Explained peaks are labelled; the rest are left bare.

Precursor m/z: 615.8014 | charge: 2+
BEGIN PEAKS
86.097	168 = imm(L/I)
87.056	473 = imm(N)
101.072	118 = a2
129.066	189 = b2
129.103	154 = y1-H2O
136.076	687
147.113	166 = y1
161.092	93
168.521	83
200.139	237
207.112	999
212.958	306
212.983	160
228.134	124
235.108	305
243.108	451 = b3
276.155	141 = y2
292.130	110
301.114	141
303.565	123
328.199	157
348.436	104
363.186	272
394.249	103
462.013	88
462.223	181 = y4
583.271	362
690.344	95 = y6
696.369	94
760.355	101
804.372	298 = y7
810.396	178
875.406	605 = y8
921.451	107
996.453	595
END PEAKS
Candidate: GANIANEVADEK
ID confidence: confident, 99%
PTMs: none; Chemical formula: C50H83N15O21; Theoretical neutral mass: 1229.5888 Da; Precursor mass error: -0.4 ppm; Explained intensity: 35%; Peptide ends: one end was not made by the enzyme

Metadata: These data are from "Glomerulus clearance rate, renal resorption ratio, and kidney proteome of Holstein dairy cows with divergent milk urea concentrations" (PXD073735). Source organism: Bos taurus. Proteins were subjected to digestion with trypsin. MS instrument: Q Exactive HF.